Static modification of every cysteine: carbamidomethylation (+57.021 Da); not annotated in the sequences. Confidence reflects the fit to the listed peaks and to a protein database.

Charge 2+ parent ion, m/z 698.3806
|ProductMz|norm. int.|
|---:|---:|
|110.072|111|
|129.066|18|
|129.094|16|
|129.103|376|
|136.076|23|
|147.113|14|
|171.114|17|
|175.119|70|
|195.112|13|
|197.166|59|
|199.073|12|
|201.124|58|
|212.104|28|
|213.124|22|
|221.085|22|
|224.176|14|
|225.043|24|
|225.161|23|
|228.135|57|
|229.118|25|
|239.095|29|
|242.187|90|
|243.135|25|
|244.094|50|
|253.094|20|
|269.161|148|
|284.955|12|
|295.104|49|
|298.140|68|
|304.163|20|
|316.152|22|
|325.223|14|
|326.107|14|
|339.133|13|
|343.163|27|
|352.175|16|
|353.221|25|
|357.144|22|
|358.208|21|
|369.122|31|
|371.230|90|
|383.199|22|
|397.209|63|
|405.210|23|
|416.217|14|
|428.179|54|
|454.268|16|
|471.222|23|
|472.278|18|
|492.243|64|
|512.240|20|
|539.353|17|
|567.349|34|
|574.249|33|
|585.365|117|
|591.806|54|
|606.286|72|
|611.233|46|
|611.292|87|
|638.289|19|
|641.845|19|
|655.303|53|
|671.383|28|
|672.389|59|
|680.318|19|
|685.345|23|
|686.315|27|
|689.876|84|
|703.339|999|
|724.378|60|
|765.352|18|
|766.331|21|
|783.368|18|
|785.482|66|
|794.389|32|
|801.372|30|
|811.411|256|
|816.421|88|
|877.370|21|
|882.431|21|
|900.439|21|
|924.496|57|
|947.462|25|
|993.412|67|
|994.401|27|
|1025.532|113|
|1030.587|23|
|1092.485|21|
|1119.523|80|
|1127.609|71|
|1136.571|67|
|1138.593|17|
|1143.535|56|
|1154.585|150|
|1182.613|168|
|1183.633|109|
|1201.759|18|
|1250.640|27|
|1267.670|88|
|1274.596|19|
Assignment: KLETLSLNNNHL (90%)
PTMs: none
Elemental formula: C60H102N18O20
Source protein: Leucine-rich repeat-containing protein 57 (LRRC57, Q8N9N7)
Residues: 86-97
Measured neutral mass: 1394.747 Da
Order taken from the database: H11-L12
Assigned peaks:
269.161 y2
611.292 y5
724.378 y6
811.411 y7
924.496 y8
1025.532 y9
1154.585 y10
1267.670 y11
242.187 b2
371.230 b3
472.278 b4
585.365 b5
672.389 b6
785.482 b7
1127.609 b10
794.389 y7-NH3
1136.571 y10-H2O
1250.640 y11-NH3
224.176 b2-H2O
225.161 b2-NH3
353.221 b3-H2O
454.268 b4-H2O
567.349 b5-H2O
689.876 precursor-NH3++
110.072 H immonium

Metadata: Sample species: Homo sapiens. Fragmentation = HCD.